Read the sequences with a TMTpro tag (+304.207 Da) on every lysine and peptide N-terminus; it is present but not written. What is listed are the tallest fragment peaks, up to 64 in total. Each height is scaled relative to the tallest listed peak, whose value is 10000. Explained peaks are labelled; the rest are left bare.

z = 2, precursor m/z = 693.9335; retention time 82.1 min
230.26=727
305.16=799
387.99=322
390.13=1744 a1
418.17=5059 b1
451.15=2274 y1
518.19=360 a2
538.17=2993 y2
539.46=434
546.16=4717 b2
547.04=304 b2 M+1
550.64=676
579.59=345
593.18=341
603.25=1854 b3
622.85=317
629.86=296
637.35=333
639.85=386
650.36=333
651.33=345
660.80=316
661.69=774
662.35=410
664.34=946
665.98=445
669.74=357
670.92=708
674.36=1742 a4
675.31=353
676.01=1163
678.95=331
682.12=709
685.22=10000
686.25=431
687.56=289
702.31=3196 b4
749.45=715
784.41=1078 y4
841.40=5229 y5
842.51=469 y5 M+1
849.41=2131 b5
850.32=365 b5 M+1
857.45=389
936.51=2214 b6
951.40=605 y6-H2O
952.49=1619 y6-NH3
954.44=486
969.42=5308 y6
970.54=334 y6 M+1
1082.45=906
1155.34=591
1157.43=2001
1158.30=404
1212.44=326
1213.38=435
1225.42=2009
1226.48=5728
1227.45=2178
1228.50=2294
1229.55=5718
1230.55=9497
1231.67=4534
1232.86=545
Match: LQGVFSK
Chance of being right: 99%
Formula: C52[13C]14H109N11[15N]4O16
Precursor error: -0.2 ppm
Explained intensity: 41%
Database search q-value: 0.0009
Protein's organism: Homo sapiens
Observed mass: 1385.852 Da
Order not shown by the fragments: none

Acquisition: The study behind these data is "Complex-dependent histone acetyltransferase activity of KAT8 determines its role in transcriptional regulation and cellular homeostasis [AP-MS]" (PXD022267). The sample originates from Homo sapiens. Recorded for this sample: strain: THP-1; material: cells, anti-FLAG immunoprecipitate; treatment: anti-FLAG pull-down; mixed bait: parental, FLAG-KANSL2, FLAG-KANSL3, FLAG-KAT8. Proteolysis was carried out with trypsin. Setup: Orbitrap Fusion Lumos, CID. Fragment tolerance: 0.5 m/z.